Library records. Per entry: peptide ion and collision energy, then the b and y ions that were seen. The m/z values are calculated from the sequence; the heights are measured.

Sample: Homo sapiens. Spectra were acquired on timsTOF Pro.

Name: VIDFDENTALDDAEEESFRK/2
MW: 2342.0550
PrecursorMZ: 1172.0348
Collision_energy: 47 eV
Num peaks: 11
475.255 82 b4
537.314 76 y4
666.357 18 y5
795.400 75 y6
833.368 99 b7
934.415 79 b8
995.479 37 y8
1110.506 96 y9
1225.533 100 y10
1233.563 40 b11
1348.590 15 b12

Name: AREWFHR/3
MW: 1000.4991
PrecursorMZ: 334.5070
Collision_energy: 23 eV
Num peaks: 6
228.146 100 b2
312.178 76 y2
357.188 25 b3
459.246 84 y3
543.267 28 b4
690.336 32 b5

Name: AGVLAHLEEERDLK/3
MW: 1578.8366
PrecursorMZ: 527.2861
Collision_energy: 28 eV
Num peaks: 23
228.134 43 b3
260.197 39 y2
341.218 28 b4
516.272 17 y8^2+
531.325 61 y4
549.314 7 b6
584.801 71 y9^2+
603.317 45 b11^2+
620.320 100 y10^2+
660.367 29 y5
660.831 42 b12^2+
662.398 34 b7
676.862 42 y11^2+
717.373 16 b13^2+
726.396 32 y12^2+
754.907 57 y13^2+
789.410 42 y6
918.453 20 y7
920.484 29 b9
1031.537 49 y8
1168.596 13 y9
1239.633 27 y10
1352.717 6 y11

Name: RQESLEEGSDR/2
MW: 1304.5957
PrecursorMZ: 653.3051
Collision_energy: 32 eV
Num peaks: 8
377.178 15 y3
434.199 100 y4
614.326 33 b5
743.368 62 b6
872.411 70 b7
892.401 45 y8
1021.443 62 y9
1131.491 32 b10

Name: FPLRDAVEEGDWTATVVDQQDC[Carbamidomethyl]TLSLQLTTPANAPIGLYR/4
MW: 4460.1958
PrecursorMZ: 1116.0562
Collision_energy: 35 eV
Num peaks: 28
338.182 54 y2
359.716 73 y6^2+
452.256 25 y8^2+
508.288 54 y4
536.301 48 y10^2+
586.825 24 y11^2+
615.293 47 b11^2+
621.372 37 y5
637.349 76 y12^2+
693.891 51 y13^2+
700.378 36 b6
718.425 49 y6
758.857 100 b13^2+
789.462 10 y7
799.446 36 b7
844.899 45 b15^2+
894.434 38 b16^2+
903.505 27 y8
943.968 54 b17^2+
974.542 12 y9
1001.481 47 b18^2+
1071.595 66 y10
1102.573 23 y20^2+
1129.540 32 b20^2+
1166.602 46 y21^2+
1172.642 11 y11
1273.690 64 y12
1288.145 34 y23^2+

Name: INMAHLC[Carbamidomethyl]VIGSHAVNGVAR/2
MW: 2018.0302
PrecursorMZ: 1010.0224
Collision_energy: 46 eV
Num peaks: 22
228.134 22 b2
359.175 29 b3
402.246 27 y4
430.212 39 b4
516.289 8 y5
567.271 100 b5
615.357 65 y6
680.355 71 b6
686.394 29 y7
823.453 38 y8
840.385 25 b7
910.485 10 y9
939.454 37 b8
967.507 53 y10
1052.538 35 b9
1080.591 28 y11
1109.559 32 b10
1179.659 33 y12
1333.650 16 b12
1339.690 17 y13
1404.688 32 b13
1452.774 16 y14

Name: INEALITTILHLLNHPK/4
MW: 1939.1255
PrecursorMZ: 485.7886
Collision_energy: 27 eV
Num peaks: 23
244.166 74 y2
357.177 70 b3
381.224 17 y3
428.214 62 b4
429.751 36 y7^2+
486.293 41 y8^2+
495.267 9 y4
541.298 70 b5
542.835 76 y9^2+
593.359 68 y10^2+
608.352 55 y5
643.883 100 y11^2+
654.382 25 b6
700.425 42 y12^2+
721.436 66 y6
723.440 18 b13^2+
756.967 24 y13^2+
780.461 7 b14^2+
792.485 8 y14^2+
858.494 69 y7
971.578 22 y8
1084.663 7 y9
1185.710 36 y10

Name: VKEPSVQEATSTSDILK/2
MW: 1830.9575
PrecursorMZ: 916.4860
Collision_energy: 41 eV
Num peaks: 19
228.171 34 b2
260.197 16 y2
357.213 100 b3
373.281 50 y3
454.266 21 b4
541.298 14 b5
640.366 8 b6
676.388 20 y6
763.420 15 y7
768.425 6 b7
864.467 12 y8
897.468 7 b8
935.504 26 y9
1064.547 24 y10
1069.552 33 b10
1192.606 25 y11
1291.674 31 y12
1378.706 20 y13
1475.759 24 y14

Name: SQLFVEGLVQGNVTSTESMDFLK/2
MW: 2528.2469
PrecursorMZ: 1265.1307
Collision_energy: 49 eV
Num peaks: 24
260.197 87 y2
329.182 48 b3
407.265 48 y3
476.250 100 b4
522.292 11 y4
575.319 48 b5
653.333 41 y5
704.361 10 b6
740.365 81 y6
761.383 43 b7
869.407 42 y7
874.467 25 b8
970.455 21 y8
973.535 16 b9
1057.487 22 y9
1101.594 12 b10
1158.535 10 y10
1158.615 11 b11
1257.603 29 y11
1272.658 34 b12
1371.727 10 b13
1472.774 44 b14
1655.795 12 y15
1660.854 43 b16

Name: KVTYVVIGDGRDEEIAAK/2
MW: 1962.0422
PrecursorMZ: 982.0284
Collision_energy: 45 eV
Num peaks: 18
218.150 14 y2
289.187 100 y3
329.218 69 b3
402.271 67 y4
492.282 49 b4
531.314 28 y5
591.350 98 b5
660.356 65 y6
690.419 64 b6
775.383 12 y7
803.503 52 b7
975.551 38 b9
988.506 98 y9
1103.533 36 y10
1160.554 49 y11
1273.638 59 y12
1303.700 59 b12
1372.707 28 y13

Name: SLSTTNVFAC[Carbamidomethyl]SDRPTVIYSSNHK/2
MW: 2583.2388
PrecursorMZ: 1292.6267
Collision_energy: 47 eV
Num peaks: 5
284.172 100 y2
485.247 81 y4
572.279 26 y5
735.342 88 y6
848.426 53 y7

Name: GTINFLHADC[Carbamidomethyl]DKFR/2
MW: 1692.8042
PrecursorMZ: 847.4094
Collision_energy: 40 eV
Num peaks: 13
322.187 79 y2
450.282 69 y3
533.272 42 b5
725.340 18 y5
783.415 92 b7
840.367 16 y6
854.452 56 b8
911.404 100 y7
969.479 40 b9
1048.463 35 y8
1161.547 84 y9
1244.536 40 b11
1308.615 35 y10